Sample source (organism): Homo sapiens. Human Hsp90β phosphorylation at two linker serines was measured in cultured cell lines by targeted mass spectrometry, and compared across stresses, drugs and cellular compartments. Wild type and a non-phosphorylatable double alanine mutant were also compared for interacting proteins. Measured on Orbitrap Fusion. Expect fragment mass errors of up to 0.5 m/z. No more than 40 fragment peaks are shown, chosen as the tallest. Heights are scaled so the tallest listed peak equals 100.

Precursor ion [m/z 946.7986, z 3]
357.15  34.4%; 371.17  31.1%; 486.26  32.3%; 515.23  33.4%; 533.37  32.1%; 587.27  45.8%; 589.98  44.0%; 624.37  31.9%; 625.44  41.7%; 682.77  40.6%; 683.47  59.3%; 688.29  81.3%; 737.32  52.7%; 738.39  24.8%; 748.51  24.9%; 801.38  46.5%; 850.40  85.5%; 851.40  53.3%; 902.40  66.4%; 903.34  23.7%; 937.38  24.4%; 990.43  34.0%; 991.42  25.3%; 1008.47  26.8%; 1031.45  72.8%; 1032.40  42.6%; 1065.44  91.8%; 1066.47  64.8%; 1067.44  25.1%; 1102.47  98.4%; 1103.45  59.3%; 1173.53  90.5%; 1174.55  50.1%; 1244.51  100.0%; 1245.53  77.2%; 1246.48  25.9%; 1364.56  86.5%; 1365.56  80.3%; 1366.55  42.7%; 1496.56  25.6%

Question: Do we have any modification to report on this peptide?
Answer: Yes, record a heavy SILAC label on K27.

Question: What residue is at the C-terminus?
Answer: Lysine, K.

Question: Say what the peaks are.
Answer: 371.17 = y3 +SEK(+8.01), 486.26 = y4 +D, 587.27 = y5 +T, 688.29 = y6 +T, 801.38 = y7 +I, 902.40 = y8 +T, 1031.45 = y9 +E, 1102.47 = y10 +A, 1173.53 = y11 +A, 1244.51 = y12 +A, 737.32 = b6, 850.40 = b7 +I, 937.38 = b8 +S, 1008.47 = b9 +A, 1065.44 = b10 +G, 533.37 = b10^2, 589.98 = b11^2 +L, 625.44 = b12^2 +A, 1364.56 = b13 +D, 682.77 = b13^2, 748.51 = b14^2 +M, 990.43 = b9-18, 738.39 = b6 isotope, 851.40 = b7 isotope, 903.34 = y8 isotope, 991.42 = b9-18 isotope, 1032.40 = y9 isotope, 1066.47 = b10 isotope, 1103.45 = y10 isotope, 1174.55 = y11 isotope, 1245.53 = y12 isotope, 1365.56 = b13 isotope

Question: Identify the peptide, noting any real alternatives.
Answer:
  DLEEHIISAGLADMVAAAETITTDSEK(+8.01) | 0.99

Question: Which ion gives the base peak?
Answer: The peak at m/z 1244.51 is the ion y12, which here means the last 12 residues (AAAETITTDSEK), charge 1+.

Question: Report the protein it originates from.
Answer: Cullin-5 (CUL5, Q93034), residues 313 to 339.

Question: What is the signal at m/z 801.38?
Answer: The peak at m/z 801.38 is the ion y7, which here means the last 7 residues (ITTDSEK), charge 1+.

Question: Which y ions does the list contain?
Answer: y3, y4, y5, y6, y7, y8, y9, y10, y11 and y12.